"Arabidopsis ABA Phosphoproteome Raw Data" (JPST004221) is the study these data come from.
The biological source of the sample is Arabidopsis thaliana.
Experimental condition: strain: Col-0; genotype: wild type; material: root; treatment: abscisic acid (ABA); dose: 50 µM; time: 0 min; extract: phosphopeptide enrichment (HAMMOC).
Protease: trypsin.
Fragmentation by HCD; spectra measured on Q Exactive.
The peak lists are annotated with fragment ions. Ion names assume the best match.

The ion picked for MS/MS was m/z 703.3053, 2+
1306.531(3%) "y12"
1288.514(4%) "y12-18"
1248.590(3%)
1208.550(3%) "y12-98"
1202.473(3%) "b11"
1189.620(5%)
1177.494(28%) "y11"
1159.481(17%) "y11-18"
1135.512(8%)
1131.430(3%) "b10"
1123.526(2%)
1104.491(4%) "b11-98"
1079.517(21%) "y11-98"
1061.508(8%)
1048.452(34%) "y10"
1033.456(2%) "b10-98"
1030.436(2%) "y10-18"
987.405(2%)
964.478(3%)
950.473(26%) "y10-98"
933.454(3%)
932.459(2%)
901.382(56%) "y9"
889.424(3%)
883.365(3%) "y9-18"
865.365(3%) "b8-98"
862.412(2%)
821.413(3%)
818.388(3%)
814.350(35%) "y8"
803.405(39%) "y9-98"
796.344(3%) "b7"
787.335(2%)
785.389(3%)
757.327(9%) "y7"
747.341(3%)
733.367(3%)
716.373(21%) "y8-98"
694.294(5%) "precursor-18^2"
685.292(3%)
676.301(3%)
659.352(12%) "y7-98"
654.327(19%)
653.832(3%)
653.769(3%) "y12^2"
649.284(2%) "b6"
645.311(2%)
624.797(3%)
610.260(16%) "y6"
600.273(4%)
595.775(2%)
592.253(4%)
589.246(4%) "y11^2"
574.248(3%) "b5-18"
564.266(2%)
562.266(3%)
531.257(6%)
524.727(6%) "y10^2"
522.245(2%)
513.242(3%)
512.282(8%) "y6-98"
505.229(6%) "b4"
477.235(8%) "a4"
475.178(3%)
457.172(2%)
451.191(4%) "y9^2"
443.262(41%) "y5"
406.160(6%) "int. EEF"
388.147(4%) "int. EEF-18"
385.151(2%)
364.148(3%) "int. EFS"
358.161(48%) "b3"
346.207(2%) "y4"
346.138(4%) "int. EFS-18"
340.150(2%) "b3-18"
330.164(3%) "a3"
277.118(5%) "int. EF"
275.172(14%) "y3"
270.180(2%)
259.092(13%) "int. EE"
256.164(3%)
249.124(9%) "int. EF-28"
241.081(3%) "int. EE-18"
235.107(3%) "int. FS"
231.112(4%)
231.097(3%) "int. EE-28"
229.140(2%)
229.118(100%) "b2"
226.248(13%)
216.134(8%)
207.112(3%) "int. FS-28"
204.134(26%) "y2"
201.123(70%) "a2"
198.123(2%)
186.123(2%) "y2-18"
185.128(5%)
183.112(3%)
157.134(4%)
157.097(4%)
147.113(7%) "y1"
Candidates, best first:
  VEEFSGFS(ph)PAAGK, probability 99%
Modified residues: phosphorylation on S8 | Calculated mass: 1404.5963 Da | Precursor error: -0.2 ppm | Intensity explained: 81% | Backbone bonds with an ion: 12 of 12 | Neutral mass: 1404.596 Da | Order not fixed by the main ion series: none